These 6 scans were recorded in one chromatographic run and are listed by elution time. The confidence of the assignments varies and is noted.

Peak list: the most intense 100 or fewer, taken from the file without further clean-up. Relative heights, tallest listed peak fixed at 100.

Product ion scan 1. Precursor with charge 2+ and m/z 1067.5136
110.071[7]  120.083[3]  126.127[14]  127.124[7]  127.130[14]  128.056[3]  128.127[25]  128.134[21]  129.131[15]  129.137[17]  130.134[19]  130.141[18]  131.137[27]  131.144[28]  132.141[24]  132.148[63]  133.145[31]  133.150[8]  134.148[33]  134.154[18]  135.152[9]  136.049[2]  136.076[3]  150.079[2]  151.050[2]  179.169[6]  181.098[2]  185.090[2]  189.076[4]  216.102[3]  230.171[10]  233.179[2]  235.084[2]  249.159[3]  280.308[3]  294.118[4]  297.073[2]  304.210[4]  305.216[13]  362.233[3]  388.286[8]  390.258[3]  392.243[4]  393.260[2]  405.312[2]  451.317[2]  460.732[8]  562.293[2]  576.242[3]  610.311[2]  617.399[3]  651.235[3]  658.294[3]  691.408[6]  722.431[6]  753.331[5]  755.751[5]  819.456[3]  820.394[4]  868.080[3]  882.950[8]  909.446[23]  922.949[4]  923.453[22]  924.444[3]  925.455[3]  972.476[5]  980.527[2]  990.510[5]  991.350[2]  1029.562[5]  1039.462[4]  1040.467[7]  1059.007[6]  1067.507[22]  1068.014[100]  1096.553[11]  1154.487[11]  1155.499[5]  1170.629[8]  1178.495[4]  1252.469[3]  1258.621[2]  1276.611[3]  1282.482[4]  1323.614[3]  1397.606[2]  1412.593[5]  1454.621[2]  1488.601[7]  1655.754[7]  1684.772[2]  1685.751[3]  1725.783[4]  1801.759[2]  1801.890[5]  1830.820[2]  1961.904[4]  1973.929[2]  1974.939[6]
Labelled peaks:
mz,ion
722.431,y4
980.527,y7
392.243,b1
924.444,b6
1039.462,b7
1154.487,b8
1412.593,b11
922.949,b12++
819.456,y5-NH3
562.293,b3-H2O
1059.007,precursor-NH3++
1067.507,precursor++
126.127,reporter ion
127.124,reporter ion
127.130,reporter ion
128.127,reporter ion
128.134,reporter ion
129.131,reporter ion
129.137,reporter ion
130.134,reporter ion
130.141,reporter ion
131.137,reporter ion
131.144,reporter ion
132.141,reporter ion
132.148,reporter ion
133.145,reporter ion
133.150,reporter ion
134.148,reporter ion
134.154,reporter ion
135.152,reporter ion
925.455,b6 13C
1155.499,b8 13C
Best candidate: [TMTpro]-SMGSQEDDSGNK[TMTpro]PSS 75%

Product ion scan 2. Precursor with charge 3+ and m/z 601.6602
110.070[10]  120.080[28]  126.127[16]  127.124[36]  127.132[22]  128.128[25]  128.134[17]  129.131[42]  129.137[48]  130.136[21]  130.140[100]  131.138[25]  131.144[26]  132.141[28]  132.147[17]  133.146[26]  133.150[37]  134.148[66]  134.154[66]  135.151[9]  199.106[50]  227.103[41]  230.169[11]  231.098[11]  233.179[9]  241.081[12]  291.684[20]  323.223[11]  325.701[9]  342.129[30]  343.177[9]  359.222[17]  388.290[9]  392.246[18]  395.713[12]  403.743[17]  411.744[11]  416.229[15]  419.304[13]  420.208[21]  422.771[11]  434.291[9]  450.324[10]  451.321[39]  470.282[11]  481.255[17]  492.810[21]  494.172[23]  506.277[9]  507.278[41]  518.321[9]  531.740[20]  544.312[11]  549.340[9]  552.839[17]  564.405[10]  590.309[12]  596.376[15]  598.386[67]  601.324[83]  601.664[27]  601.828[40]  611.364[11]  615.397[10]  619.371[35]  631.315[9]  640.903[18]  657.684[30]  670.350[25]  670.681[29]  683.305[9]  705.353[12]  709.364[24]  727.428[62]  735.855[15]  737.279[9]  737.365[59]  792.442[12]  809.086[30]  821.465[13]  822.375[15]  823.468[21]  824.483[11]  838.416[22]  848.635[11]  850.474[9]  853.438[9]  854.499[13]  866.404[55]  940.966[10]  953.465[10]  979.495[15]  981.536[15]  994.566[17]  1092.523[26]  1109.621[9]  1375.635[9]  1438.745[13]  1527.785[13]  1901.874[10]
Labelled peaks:
mz,ion
451.321,y1
598.386,y2
727.428,y3
824.483,y4
392.246,b1
507.278,b2
737.365,b4
866.404,b5
979.495,b6
434.291,y1-NH3
403.743,y4-H2O++
590.309,b3-H2O
709.364,a4
838.416,a5
601.664,precursor+++
120.080,immonium F
126.127,reporter ion
127.124,reporter ion
127.132,reporter ion
128.128,reporter ion
128.134,reporter ion
129.131,reporter ion
129.137,reporter ion
130.136,reporter ion
130.140,reporter ion
131.138,reporter ion
131.144,reporter ion
132.141,reporter ion
132.147,reporter ion
133.146,reporter ion
133.150,reporter ion
134.148,reporter ion
134.154,reporter ion
135.151,reporter ion
Best candidate: [TMTpro]-SDTEELPEFK[TMTpro] 99%
Elemental formula: C68[13C]14H129N13[15N]4O27

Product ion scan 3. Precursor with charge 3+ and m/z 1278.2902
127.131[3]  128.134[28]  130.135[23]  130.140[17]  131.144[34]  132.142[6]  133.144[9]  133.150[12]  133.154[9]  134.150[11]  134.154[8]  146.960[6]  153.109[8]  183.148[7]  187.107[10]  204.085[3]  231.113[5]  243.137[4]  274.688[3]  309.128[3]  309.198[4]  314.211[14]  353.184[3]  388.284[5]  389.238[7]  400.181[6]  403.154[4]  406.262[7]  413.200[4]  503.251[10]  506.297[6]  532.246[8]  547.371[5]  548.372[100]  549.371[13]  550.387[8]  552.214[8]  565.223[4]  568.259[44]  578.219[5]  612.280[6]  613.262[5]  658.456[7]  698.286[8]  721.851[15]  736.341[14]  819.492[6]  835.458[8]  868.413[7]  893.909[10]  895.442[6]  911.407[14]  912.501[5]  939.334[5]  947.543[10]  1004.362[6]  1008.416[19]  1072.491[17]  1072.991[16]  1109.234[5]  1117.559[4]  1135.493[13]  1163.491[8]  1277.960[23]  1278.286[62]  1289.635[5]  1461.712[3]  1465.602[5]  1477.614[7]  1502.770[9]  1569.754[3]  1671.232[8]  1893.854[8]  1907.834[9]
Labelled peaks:
mz,ion
548.372,y2
274.688,y2++
819.492,y5
947.543,y6
1502.770,y11
911.407,b5
1163.491,b7
1569.754,b11
1008.416,b6-H2O
406.262,a1
1135.493,a7
400.181,int. QDGV
127.131,reporter ion
128.134,reporter ion
130.135,reporter ion
130.140,reporter ion
131.144,reporter ion
132.142,reporter ion
133.144,reporter ion
133.150,reporter ion
133.154,reporter ion
134.150,reporter ion
134.154,reporter ion
549.371,y2 13C
Best candidate: [TMTpro]-ESETC[Carbamidomethyl]DHPPIVSEEDISVGYSTFQDGVPK[TMTpro] picked at isotope +2 90%
Elemental formula: C154[13C]14H258N36[15N]4O59S

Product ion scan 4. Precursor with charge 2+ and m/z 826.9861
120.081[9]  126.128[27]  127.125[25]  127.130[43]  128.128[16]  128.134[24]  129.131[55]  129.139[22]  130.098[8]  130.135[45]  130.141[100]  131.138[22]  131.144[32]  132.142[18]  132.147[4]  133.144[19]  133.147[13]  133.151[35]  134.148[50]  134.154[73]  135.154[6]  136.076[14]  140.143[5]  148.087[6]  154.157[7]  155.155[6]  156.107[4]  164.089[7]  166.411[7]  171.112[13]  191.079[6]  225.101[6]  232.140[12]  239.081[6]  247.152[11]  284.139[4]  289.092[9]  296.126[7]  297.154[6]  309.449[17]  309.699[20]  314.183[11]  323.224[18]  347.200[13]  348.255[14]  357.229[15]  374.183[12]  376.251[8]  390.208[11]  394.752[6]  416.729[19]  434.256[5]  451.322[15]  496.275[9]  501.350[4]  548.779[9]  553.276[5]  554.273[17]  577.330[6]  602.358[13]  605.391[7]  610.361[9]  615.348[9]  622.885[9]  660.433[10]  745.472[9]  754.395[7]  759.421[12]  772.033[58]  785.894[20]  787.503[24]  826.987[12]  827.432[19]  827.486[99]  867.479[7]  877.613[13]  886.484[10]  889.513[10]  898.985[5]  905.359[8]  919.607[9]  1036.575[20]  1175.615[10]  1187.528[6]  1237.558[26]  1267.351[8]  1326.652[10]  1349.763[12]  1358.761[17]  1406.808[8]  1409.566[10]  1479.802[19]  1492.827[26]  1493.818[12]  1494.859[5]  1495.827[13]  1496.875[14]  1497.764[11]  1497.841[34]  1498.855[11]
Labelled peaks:
mz,ion
232.140,y2
390.208,y4
553.276,y5
1036.575,y10
376.251,b1
787.503,b5
348.255,a1
826.987,precursor++
136.076,immonium Y
126.128,reporter ion
127.125,reporter ion
127.130,reporter ion
128.128,reporter ion
128.134,reporter ion
129.131,reporter ion
129.139,reporter ion
130.135,reporter ion
130.141,reporter ion
131.138,reporter ion
131.144,reporter ion
132.142,reporter ion
132.147,reporter ion
133.144,reporter ion
133.147,reporter ion
133.151,reporter ion
134.148,reporter ion
134.154,reporter ion
135.154,reporter ion
Best candidate: [TMTpro]-AIQAVLSLYASGR 75%

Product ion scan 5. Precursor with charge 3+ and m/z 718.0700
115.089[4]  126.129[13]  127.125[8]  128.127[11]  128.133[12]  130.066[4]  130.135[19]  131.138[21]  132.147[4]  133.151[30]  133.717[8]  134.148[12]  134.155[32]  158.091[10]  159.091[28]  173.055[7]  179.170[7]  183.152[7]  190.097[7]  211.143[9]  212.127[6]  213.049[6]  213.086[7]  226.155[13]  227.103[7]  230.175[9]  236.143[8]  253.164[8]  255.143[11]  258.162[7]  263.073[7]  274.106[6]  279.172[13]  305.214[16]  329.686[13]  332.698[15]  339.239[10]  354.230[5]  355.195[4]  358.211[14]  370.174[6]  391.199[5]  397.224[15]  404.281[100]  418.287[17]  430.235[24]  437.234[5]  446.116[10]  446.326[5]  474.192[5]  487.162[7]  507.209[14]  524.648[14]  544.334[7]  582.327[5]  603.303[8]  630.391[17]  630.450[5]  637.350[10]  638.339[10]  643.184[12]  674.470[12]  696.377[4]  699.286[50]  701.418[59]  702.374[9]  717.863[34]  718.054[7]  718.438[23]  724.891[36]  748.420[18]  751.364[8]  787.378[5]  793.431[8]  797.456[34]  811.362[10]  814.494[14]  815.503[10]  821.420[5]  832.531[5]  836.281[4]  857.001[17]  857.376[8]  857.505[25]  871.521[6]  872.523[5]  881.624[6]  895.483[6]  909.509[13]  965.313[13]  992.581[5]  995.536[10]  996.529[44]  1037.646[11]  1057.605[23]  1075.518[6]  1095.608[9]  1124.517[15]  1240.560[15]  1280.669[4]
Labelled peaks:
mz,ion
696.377,y5
793.431,y6
397.224,y6++
995.536,y8
1280.669,y10
404.281,b1
701.418,b4
814.494,b5
871.521,b6
1057.605,b7
158.091,y1-NH3
358.211,int. PLF
159.091,immonium W
305.214,tag ion
126.129,reporter ion
127.125,reporter ion
128.127,reporter ion
128.133,reporter ion
130.135,reporter ion
131.138,reporter ion
132.147,reporter ion
133.151,reporter ion
134.148,reporter ion
134.155,reporter ion
815.503,b5 13C
872.523,b6 13C
Best candidate: [TMTpro]-VPEALGWVTTPLFNFR picked at isotope +1 99%
Elemental formula: C97[13C]7H156N22[15N]2O25

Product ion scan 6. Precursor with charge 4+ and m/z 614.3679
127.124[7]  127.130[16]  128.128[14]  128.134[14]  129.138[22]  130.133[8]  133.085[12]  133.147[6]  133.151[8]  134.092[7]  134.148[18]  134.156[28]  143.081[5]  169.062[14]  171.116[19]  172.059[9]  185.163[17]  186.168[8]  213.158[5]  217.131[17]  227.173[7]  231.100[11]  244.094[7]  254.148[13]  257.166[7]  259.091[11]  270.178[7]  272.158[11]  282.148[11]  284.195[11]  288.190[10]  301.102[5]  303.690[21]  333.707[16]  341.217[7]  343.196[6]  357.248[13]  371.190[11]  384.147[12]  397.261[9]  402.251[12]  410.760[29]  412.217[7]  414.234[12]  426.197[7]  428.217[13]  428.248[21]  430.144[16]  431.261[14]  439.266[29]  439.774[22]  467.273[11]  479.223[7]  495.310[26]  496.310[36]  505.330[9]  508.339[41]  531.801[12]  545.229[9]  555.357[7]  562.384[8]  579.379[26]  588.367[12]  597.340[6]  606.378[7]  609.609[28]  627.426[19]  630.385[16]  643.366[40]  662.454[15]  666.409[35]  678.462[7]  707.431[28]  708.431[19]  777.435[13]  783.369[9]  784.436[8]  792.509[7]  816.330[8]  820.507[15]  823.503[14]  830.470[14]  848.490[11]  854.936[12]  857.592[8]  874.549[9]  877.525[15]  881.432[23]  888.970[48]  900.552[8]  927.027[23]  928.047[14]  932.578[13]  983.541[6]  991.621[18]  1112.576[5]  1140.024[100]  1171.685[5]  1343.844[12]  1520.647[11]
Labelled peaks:
mz,ion
508.339,y2
579.379,y3
666.409,y4
333.707,y4++
505.330,b2
606.378,b3
707.431,b4
820.507,b5
877.525,b6
777.435,y5-NH3
588.367,b3-H2O
792.509,a5
609.609,precursor-H2O++++
127.124,reporter ion
127.130,reporter ion
128.128,reporter ion
128.134,reporter ion
129.138,reporter ion
130.133,reporter ion
133.147,reporter ion
133.151,reporter ion
134.148,reporter ion
134.156,reporter ion
708.431,b4 13C
Best candidate: [TMTpro]-SLTTLGLVISALADQSAGK[TMTpro] picked at isotope +1 90%
Elemental formula: C96[13C]14H191N23[15N]4O34

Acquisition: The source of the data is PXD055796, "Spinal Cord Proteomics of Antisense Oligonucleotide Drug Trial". The sample is from Homo sapiens. Digestion enzyme: trypsin. MS2 spectra: HCD, acquired on Orbitrap Astral.